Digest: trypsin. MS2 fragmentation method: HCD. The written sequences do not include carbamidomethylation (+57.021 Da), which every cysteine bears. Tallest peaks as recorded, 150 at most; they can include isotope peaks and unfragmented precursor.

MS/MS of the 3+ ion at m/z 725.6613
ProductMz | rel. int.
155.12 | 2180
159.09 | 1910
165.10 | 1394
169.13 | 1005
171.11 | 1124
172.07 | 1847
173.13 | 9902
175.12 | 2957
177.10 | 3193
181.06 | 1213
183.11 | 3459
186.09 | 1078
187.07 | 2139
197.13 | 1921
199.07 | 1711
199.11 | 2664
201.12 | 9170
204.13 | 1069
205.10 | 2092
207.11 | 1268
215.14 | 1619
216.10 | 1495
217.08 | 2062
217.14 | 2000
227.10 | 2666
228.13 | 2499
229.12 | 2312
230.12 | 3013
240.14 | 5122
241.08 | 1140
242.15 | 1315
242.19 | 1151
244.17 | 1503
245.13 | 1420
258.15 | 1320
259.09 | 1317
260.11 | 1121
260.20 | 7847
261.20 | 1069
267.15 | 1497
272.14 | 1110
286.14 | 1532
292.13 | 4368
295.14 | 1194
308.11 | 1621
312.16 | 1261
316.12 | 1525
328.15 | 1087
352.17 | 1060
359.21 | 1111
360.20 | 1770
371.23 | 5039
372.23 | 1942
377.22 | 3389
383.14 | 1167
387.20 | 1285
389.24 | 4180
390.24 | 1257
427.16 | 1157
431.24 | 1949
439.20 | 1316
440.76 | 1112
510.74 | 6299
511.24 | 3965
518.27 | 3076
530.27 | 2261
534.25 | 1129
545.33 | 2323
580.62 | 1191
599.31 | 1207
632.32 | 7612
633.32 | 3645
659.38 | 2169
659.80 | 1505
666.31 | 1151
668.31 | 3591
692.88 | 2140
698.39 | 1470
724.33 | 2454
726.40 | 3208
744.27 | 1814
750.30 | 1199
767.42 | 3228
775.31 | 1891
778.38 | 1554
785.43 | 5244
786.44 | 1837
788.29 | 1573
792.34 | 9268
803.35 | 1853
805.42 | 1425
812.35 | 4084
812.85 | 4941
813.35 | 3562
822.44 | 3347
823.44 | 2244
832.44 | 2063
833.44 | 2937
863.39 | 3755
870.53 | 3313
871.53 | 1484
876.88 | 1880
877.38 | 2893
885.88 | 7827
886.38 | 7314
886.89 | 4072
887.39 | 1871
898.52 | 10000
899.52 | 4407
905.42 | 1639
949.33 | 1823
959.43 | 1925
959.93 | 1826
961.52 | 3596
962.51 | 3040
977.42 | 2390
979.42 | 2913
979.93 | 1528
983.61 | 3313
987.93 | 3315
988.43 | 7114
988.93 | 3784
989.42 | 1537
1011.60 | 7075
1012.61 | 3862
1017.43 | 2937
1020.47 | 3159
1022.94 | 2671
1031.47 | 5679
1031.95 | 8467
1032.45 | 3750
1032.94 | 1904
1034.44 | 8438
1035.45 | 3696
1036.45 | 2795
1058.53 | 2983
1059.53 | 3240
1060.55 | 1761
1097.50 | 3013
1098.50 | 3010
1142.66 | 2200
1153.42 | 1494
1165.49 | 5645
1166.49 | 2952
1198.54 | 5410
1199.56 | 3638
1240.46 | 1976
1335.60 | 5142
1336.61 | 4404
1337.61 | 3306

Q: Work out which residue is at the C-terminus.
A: Lysine, written K.

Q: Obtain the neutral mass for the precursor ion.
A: (m/z − 1.00728) × 3 = 2173.962 Da.

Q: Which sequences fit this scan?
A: {"LSGFFCQHTCDYNGVELK": "99%"}

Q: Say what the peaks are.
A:
ion	m/z
y2	260.20
y3	389.24
y5	545.33
y6	659.38
y7	822.44
y9	1097.50
y10	1198.54
y11	1335.60
y11 2+	668.31
y13 2+	812.35
y14 2+	885.88
y15 2+	959.43
y16 2+	987.93
b2	201.12
b3	258.15
b8	977.42
y2-H2O	242.19
y3-H2O	371.23
y7-NH3	805.42
y11-NH3 2+	659.80
y13-H2O 2+	803.35
y14-H2O 2+	876.88
y14-NH3 2+	877.38
y16-NH3 2+	979.42
y17-NH3 2+	1022.94
b2-H2O	183.11
b3-H2O	240.14
b4-H2O	387.20
b12-NH3 2+	750.30
a2	173.13
int. GVE	286.14
int. SGF	292.13
int. GFF	352.17
int. SGFF	439.20
y2 isotope	261.20
y3-H2O isotope	372.23
y3 isotope	390.24
y13 2+ isotope	812.85
y13 2+ 2nd isotope	813.35
y7 isotope	823.44
y14 2+ isotope	886.38
y14 2+ 2nd isotope	886.89
y14 2+ 3rd isotope	887.39
y15 2+ isotope	959.93
y16 2+ isotope	988.43
y16 2+ 2nd isotope	988.93
y9 isotope	1098.50
y11 isotope	1336.61
y11 2nd isotope	1337.61

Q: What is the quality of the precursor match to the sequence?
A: The calculated m/z is 725.6593, so the error is +2.7 ppm.

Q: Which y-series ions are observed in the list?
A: y2, y3, y5, y6, y7, y9, y10, y11, y13, y14, y15 and y16.

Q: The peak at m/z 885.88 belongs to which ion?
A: m/z 885.88 is assigned as y14 2+, that is, the last 14 residues (FCQHTCDYNGVELK), charge 2+.